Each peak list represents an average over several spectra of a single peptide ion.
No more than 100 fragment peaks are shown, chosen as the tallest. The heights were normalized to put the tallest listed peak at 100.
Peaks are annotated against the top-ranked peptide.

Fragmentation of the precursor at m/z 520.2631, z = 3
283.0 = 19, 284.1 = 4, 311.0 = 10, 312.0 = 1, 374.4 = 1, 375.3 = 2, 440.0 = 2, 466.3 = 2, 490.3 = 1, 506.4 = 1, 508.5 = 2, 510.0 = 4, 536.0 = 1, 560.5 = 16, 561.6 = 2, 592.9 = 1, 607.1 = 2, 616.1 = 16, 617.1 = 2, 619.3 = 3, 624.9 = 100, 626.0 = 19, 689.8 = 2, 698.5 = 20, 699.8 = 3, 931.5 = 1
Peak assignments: 283.0 a2 | 311.0 b2 | 466.3 y8++ | 510.0 y9++ | 560.5 y10++ | 616.1 y11-H2O++ | 619.3 y5 | 624.9 y11++ | 698.5 y12++ | 931.5 y8
Peptide call: YFETSALKEDVTR
Confidence: 99%
Modified residues: none
Chemical formula: C69H107N17O24
Calculated mass: 1557.7675 Da
Stretches of unproven order: A6-K8, E9-R13

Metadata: Taxonomy: Rattus norvegicus. Note that fragmentation was by CID. MS2 resolution: low (0.5 m/z tolerance).